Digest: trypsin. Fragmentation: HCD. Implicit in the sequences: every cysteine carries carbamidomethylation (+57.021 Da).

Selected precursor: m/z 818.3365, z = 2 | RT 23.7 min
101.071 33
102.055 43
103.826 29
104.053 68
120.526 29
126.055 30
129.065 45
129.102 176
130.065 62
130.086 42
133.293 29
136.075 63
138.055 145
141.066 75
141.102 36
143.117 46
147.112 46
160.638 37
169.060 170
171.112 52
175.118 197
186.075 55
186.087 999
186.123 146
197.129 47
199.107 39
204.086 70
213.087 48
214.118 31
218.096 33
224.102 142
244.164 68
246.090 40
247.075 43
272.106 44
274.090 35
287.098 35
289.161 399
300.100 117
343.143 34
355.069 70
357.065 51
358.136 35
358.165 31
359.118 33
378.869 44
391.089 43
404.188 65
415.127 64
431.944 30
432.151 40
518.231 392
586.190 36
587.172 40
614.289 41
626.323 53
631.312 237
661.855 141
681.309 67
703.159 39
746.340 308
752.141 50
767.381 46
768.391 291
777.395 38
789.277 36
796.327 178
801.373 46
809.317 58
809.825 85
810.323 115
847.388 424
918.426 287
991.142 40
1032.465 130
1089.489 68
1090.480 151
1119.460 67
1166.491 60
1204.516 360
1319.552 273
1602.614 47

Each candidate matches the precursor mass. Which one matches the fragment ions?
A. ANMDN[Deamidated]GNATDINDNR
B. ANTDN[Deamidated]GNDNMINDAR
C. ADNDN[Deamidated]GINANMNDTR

It's A: ANMDN[Deamidated]GNATDINDNR. The number of matched b and y ions is 15 for A, 2 for B and 1 for C.

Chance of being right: 0.99
Annotated peaks: 104.053 -> immonium M, 169.060 -> b2-NH3, 175.118 -> y1, 186.087 -> b2, 218.096 -> NM-CO internal, 246.090 -> NM internal, 247.075 -> MD internal, 287.098 -> N[Deamidated]GN internal, 289.161 -> y2, 300.100 -> b3-NH3, 358.136 -> N[Deamidated]GNA internal, 404.188 -> y3, 415.127 -> b4-NH3, 432.151 -> b4, 518.231 -> y4, 586.190 -> b6-H2O, 587.172 -> b6-NH3, 614.289 -> y5-NH3, 631.312 -> y5, 746.340 -> y6, 789.277 -> b8, 809.825 -> parent-NH3 2+, 810.323 -> parent-NH3 2+ 13C, 847.388 -> y7, 918.426 -> y8, 1032.465 -> y9, 1089.489 -> y10, 1204.516 -> y11, 1319.552 -> y12